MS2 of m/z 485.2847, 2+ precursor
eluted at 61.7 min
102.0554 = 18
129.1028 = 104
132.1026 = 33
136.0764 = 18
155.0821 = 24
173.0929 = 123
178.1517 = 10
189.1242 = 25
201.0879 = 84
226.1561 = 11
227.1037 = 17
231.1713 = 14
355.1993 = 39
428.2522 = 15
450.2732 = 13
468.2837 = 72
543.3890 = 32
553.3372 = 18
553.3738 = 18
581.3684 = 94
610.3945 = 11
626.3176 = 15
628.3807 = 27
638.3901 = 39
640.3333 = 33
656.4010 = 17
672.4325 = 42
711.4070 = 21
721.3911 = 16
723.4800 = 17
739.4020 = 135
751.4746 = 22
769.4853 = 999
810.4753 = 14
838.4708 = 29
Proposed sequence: AEPEKILGL
Posterior probability: 0.99
Modifications: none | Error: +0.6 ppm | Matched intensity: 76% | From protein: TPR and ankyrin repeat-containing protein 1 (TRANK1, O15050) | Stretches of unproven order: A1-E2, K5-L7
Peak assignments:
102.0554 = 18 (immonium E)
129.1028 = 104 (?)
132.1026 = 33 (y1)
136.0764 = 18 (?)
155.0821 = 24 (?)
173.0929 = 123 (a2)
178.1517 = 10 (?)
189.1242 = 25 (y2)
201.0879 = 84 (b2)
226.1561 = 11 (?)
227.1037 = 17 (int. EP)
231.1713 = 14 (?)
355.1993 = 39 (int. PEK)
428.2522 = 15 (?)
450.2732 = 13 (?)
468.2837 = 72 (int. PEKI)
543.3890 = 32 (y5)
553.3372 = 18 (?)
553.3738 = 18 (?)
581.3684 = 94 (int. PEKIL)
610.3945 = 11 (?)
626.3176 = 15 (?)
628.3807 = 27 (?)
638.3901 = 39 (int. PEKILG)
640.3333 = 33 (?)
656.4010 = 17 (?)
672.4325 = 42 (y6)
711.4070 = 21 (?)
721.3911 = 16 (?)
723.4800 = 17 (?)
739.4020 = 135 (?)
751.4746 = 22 (y7-H2O)
769.4853 = 999 (y7)
810.4753 = 14 (a8)
838.4708 = 29 (b8)

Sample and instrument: Sample from Homo sapiens. Measurement was carried out with no protease digestion. Acquisition was done on Q Exactive HF.